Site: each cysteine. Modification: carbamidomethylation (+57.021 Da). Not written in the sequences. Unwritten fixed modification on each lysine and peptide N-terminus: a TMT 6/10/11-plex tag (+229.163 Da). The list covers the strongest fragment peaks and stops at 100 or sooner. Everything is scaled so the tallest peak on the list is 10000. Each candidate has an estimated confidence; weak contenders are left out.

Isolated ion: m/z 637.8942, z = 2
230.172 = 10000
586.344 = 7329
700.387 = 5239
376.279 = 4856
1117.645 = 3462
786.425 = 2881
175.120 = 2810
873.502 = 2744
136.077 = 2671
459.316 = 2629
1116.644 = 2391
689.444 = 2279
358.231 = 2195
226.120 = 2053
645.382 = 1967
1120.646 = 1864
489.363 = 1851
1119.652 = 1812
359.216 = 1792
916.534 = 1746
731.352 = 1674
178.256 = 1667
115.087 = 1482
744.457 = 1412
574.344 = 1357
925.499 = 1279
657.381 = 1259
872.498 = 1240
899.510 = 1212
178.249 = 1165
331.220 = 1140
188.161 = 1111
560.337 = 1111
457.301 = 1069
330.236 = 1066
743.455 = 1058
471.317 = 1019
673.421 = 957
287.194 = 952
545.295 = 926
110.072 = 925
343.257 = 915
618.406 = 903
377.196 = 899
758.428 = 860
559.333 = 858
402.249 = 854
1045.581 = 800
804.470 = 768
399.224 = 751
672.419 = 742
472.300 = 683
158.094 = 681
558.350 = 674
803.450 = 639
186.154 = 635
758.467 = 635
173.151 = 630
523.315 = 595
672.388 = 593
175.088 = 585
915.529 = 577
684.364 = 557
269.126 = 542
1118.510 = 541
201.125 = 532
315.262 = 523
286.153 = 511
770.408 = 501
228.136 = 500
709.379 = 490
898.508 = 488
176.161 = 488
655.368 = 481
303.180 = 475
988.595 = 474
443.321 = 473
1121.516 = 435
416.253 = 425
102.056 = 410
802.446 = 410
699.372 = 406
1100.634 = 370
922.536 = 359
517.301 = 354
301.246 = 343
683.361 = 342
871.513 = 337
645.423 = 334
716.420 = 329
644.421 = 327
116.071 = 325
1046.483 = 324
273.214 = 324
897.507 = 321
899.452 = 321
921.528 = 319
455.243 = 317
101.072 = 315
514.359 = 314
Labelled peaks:
- 376.28: y1
- 489.36: y2
- 618.41: y3
- 689.44: y4
- 804.47: y5
- 988.60: y7
- 287.19: b1
- 358.23: b2
- 471.32: b3
- 586.34: b4
- 657.38: b5
- 786.43: b6
- 899.51: b7
- 672.42: y4-NH3
- 330.24: a2
- 443.32: a3
- 558.35: a4
- 758.43: a6
- 871.51: a7
- 102.06: immonium E
- 230.17: tag ion
Interpretation: GALDAELK (99%)
PTMs: only the fixed ones
Elemental formula: C51[13C]8H101N11[15N]2O17
Theoretical neutral mass: 1273.7647 Da
Precursor mass error: +7.1 ppm
Backbone bonds with an ion: 7 of 7
Neutral mass: 1273.774 Da
Order not fixed by the main ion series: none
Probable second peptide in the scan: ELSLAEVQR (2+, m/z 637.37): y1 175.12, y2 303.18, y3 402.25, b2 472.30, b3 559.33, b5 743.46, y7 802.45, b6 872.50, y8 915.53

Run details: This sample is of Desulfitobacterium hafniense DCB-2 origin. Sample details: strain: DCB-2; material: cells; extract: OFF-Gel peptide fraction; fraction: 02. The proteins had been digested by trypsin. The mass spectrometer used was Orbitrap Fusion Lumos, with HCD as the fragmentation method.